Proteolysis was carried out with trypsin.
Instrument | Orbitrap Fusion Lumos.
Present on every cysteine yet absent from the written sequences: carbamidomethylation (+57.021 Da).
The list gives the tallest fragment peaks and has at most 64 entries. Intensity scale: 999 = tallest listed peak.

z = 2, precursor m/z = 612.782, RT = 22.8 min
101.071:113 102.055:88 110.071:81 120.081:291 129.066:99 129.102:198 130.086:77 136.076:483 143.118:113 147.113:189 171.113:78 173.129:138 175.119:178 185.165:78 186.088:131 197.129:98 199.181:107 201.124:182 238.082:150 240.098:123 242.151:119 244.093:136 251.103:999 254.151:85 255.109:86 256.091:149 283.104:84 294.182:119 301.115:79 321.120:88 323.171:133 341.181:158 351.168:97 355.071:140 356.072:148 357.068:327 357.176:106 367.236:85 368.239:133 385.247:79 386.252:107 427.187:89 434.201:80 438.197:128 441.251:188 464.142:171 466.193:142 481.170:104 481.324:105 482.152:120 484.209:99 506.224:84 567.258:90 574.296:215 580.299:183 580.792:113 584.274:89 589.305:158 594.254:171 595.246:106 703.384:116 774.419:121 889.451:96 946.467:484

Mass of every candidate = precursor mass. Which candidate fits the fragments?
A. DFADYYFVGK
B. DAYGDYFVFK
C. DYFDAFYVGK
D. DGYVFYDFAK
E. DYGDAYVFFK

Pick E, DYGDAYVFFK. b and y ions with a match: 1 for A, 3 for B, 2 for C, 2 for D and 7 for E.

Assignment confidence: very high
What each peak is:
y1 +K	147.113
y2 +F	294.182
y3 +F	441.251
y5 +YV	703.384
y6 +A	774.419
y7 +D	889.451
y8 +G	946.467
y1-H2O	129.102
y1-NH3	130.086
a2	251.103
int(GDA)	244.093
Imm-F	120.081
Imm-Y	136.076